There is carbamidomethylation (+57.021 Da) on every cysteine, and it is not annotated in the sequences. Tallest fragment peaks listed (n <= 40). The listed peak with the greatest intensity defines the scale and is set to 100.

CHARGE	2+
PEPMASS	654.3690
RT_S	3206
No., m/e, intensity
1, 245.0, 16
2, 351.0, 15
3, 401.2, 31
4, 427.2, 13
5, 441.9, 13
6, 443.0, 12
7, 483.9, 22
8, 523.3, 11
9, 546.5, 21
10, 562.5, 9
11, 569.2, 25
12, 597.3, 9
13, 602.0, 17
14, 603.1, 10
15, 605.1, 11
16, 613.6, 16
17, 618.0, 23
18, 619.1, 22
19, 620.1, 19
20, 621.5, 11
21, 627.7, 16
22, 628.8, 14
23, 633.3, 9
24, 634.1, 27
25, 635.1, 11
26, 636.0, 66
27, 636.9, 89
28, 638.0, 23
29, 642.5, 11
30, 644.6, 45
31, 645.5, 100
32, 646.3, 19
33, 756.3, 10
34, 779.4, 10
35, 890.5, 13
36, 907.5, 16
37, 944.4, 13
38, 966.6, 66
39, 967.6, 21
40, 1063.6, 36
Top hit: VNGAPIELIRPE
Estimated confidence: 0.99
Other candidates: nothing close
PTMs: none
Calculated mass: 1306.7245 Da
Precursor mass error: -0.8 ppm
Share of listed intensity explained: 35%
Annotated peaks:
  245.0 y(2)
  401.2 y(3)
  483.9 y(8)++
  645.5 p-H2O++
  756.3 y(6)
  890.5 b(9)-NH3
  907.5 b(9)
  966.6 y(8)
  967.6 y(8) isotope
  1063.6 b(10)

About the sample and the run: Peptides were produced with trypsin as the protease. Peptides were fragmented with CID. The fragment scans are low resolution (about ±0.5 m/z).